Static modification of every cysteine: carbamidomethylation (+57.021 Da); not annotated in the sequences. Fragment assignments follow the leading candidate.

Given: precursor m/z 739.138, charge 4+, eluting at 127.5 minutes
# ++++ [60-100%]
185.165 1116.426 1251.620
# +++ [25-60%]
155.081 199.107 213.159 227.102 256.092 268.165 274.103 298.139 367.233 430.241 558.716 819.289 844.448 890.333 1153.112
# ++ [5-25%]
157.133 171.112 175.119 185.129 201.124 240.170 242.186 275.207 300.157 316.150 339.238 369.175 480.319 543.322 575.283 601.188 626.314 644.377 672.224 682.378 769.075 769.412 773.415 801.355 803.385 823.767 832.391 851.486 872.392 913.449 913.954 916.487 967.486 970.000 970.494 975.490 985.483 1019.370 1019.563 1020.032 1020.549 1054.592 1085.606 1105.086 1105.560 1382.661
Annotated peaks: [(185.165, "a(2)"), (213.159, "b(2)"), (242.186, "a(3)"), (256.092, "internal GSE-H2O"), (268.165, "internal PGI"), (274.103, "internal GSE"), (275.207, "y(2)"), (298.139, "internal ISD-H2O"), (316.150, "internal ISD"), (367.233, "internal PGIV"), (480.319, "internal PGIVI"), (626.314, "y(11)++"), (769.075, "y(21)+++"), (769.412, "y(21)+++ isotope"), (803.385, "b(8)"), (851.486, "y(7)"), (913.449, "y(16)++"), (913.954, "y(16)++ isotope"), (916.487, "b(9)"), (970.000, "y(17)++"), (970.494, "y(17)++ isotope"), (1153.112, "y(21)++"), (1251.620, "y(11)"), (1382.661, "y(12)")]
Sequences that fit:
#1 VLGSEYPGIVISDIKMPGMDGMQFLKK - 0.90
Mods: none
Protein match: C4-dicarboxylate transport transcriptional regulatory protein DctD (dctD-1, Q5LS76)
Protein positions: 43-69
Species: Ruegeria pomeroyi
Precursor neutral mass: 2952.523 Da

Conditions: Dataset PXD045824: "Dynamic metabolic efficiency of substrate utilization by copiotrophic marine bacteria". The study's record names Alteromonas macleodii and Ruegeria pomeroyi DSS-3. Experimental condition: strain: DSS-3; material: cells; medium: glucose + acetate. Protease: trypsin. MS/MS acquired on Orbitrap Fusion.